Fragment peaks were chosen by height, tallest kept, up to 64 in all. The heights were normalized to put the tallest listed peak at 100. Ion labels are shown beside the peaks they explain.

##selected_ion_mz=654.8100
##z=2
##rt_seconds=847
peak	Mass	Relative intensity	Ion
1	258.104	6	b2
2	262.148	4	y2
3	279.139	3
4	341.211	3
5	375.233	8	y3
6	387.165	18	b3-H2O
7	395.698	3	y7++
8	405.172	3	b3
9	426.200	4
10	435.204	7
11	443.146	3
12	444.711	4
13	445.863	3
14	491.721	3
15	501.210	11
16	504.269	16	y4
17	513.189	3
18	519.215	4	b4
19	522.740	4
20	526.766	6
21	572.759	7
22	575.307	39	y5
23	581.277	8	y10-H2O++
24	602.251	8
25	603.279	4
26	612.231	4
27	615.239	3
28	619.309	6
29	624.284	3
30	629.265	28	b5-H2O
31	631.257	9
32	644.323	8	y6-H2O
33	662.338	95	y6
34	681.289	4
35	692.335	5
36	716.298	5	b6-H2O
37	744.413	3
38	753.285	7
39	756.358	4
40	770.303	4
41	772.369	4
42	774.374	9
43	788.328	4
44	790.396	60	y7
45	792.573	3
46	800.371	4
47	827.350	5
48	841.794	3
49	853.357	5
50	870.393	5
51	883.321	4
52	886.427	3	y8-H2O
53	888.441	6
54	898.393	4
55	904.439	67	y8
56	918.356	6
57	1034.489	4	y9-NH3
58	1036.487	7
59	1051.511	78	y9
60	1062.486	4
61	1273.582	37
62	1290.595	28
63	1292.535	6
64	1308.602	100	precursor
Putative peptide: EQFNQSAELSR
ID confidence: very high
PTMs: none
Error: -3.9 ppm
Explained intensity: 68%
Cleavages seen: 8 of 10
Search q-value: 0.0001
Protein match: Uncharacterized protein (PDIGIT_LOCUS8132, A0A9W4UF52)
Position in protein: 150-160
Organism: Periconia digitata

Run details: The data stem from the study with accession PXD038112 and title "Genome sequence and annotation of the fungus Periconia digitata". Sampled organism(s): Periconia digitata. Cleaved with trypsin. Recorded on timsTOF Pro.